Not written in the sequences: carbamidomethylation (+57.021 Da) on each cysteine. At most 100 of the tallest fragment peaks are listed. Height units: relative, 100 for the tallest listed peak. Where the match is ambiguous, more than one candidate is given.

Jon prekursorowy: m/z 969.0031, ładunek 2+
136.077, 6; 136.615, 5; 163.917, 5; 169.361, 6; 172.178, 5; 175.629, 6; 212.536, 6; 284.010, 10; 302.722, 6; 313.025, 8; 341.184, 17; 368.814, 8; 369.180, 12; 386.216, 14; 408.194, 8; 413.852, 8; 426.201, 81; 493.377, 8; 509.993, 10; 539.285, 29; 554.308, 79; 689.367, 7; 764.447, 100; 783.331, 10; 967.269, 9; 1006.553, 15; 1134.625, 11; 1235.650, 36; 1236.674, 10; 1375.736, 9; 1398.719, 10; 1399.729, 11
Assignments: [(386.216, "y4"), (554.308, "y6 +PA"), (764.447, "y8 +PL"), (1006.553, "y10 +NQ"), (1235.650, "y12 +TQ"), (1398.719, "y13 +Y"), (369.180, "b4"), (426.201, "b5 +G"), (539.285, "b6 +L"), (408.194, "b5-H2O"), (341.184, "a4"), (136.077, "imm Y"), (1399.729, "y13+i")]
Candidate sequences:
1. [Gln->pyro-Glu]-QGSIGLYTQNQPLPAGGPR (good)
Calculated mass: 1935.9803 Da
Precursor error: +5.9 ppm
From protein: Mediator of RNA polymerase II transcription subunit 12 (MED12, Q93074)
Organism: Homo sapiens
Neutral mass: 1935.992 Da
Order not shown by the fragments: Q1-I4, T8-Q9, N10-Q11, P12-L13, P14-A15, G16-R19

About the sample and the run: Sample from Homo sapiens. The peptides come from proteins digested with trypsin. Fragmentation by HCD.